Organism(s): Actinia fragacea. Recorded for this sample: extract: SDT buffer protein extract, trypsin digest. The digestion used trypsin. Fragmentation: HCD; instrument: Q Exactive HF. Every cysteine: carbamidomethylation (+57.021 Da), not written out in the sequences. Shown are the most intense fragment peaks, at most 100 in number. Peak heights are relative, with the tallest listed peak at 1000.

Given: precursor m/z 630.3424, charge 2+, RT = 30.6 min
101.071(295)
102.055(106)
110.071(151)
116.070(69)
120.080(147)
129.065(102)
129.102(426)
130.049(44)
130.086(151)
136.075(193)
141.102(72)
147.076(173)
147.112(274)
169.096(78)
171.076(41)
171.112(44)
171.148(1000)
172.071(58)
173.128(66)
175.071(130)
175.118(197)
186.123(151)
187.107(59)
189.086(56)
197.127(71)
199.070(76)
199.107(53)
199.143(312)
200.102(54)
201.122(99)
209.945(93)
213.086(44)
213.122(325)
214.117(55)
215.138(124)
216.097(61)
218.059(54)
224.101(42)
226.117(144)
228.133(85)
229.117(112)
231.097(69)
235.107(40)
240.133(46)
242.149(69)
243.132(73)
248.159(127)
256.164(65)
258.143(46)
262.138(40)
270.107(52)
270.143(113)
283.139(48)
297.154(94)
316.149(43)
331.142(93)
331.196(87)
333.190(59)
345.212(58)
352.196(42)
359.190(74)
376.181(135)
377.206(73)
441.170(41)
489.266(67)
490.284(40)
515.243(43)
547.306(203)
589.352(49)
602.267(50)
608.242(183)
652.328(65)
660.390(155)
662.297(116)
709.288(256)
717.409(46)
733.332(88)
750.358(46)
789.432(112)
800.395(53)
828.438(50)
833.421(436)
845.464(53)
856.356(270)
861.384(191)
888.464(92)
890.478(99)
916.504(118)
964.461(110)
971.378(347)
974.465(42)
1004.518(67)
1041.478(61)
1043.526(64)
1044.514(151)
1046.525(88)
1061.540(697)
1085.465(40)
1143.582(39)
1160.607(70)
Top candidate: VVGNTELGIETK [70%]; alternatively VVGNTEIGIETK [30%]
The I/L forms fit the peaks equally well.
Measured neutral mass: 1258.670 Da
Fragment matches, assuming the first: {"102.055": "imm E", "129.102": "y1-H2O", "130.086": "y1-NH3", "147.112": "y1", "171.148": "a2", "199.143": "b2", "248.159": "y2", "256.164": "b3", "352.196": "b4-H2O", "359.190": "y3-H2O", "490.284": "y4", "547.306": "y5", "660.390": "y6", "789.432": "y7", "890.478": "y8", "1004.518": "y9", "1043.526": "y10-H2O", "1044.514": "y10-NH3", "1061.540": "y10", "1143.582": "y11-NH3", "1160.607": "y11"}